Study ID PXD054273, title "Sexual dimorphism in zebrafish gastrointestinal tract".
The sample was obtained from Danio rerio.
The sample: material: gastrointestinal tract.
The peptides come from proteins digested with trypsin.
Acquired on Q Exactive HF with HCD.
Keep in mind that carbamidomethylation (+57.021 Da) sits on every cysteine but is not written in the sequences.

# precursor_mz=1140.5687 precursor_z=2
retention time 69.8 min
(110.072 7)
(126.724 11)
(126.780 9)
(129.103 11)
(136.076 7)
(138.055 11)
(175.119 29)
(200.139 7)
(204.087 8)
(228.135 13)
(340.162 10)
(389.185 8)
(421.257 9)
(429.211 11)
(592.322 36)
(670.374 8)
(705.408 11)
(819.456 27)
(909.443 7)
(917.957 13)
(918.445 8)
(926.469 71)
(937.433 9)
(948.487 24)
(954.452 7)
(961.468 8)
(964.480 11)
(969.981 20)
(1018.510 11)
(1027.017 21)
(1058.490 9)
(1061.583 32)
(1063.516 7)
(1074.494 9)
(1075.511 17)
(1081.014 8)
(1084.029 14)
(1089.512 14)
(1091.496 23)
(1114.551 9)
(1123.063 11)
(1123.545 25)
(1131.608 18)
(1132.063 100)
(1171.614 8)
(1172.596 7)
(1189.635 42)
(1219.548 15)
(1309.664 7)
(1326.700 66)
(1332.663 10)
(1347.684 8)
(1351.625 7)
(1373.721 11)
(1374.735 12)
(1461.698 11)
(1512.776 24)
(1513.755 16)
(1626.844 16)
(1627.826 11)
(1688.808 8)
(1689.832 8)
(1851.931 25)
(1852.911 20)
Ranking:
#1 INNSPQNWHQLENIGNFVR 0.99
PTMs: none
Calculated monoisotopic mass: 2279.1196 Da
Intensity explained: 73%
Cleavages seen: 15 of 18
Protein: Calponin (cnn1b, A0A0R4IGU0)
Position in protein: 74-92
Observed mass: 2279.123 Da
Fragment matches:
(110.072 7) = imm H
(126.724 11) = unassigned
(126.780 9) = unassigned
(129.103 11) = unassigned
(136.076 7) = unassigned
(138.055 11) = unassigned
(175.119 29) = y1
(200.139 7) = a2
(204.087 8) = unassigned
(228.135 13) = b2
(340.162 10) = internal PQN
(389.185 8) = unassigned
(421.257 9) = y3
(429.211 11) = b4
(592.322 36) = y5
(670.374 8) = unassigned
(705.408 11) = y6
(819.456 27) = y7
(909.443 7) = unassigned
(917.957 13) = y15-NH3²⁺
(918.445 8) = unassigned
(926.469 71) = y15²⁺
(937.433 9) = b8-NH3
(948.487 24) = y8
(954.452 7) = b8
(961.468 8) = y16-NH3²⁺
(964.480 11) = unassigned
(969.981 20) = y16²⁺
(1018.510 11) = y17-NH3²⁺
(1027.017 21) = y17²⁺
(1058.490 9) = unassigned
(1061.583 32) = y9
(1063.516 7) = a9
(1074.494 9) = b9-NH3
(1075.511 17) = y18-NH3²⁺
(1081.014 8) = unassigned
(1084.029 14) = y18²⁺
(1089.512 14) = unassigned
(1091.496 23) = b9
(1114.551 9) = unassigned
(1123.063 11) = unassigned
(1123.545 25) = unassigned
(1131.608 18) = unassigned
(1132.063 100) = precursor-NH3²⁺
(1171.614 8) = y10-H2O
(1172.596 7) = y10-NH3
(1189.635 42) = y10
(1219.548 15) = b10
(1309.664 7) = y11-NH3
(1326.700 66) = y11
(1332.663 10) = b11
(1347.684 8) = unassigned
(1351.625 7) = unassigned
(1373.721 11) = unassigned
(1374.735 12) = unassigned
(1461.698 11) = b12
(1512.776 24) = y12
(1513.755 16) = unassigned
(1626.844 16) = y13
(1627.826 11) = unassigned
(1688.808 8) = b14
(1689.832 8) = unassigned
(1851.931 25) = y15
(1852.911 20) = unassigned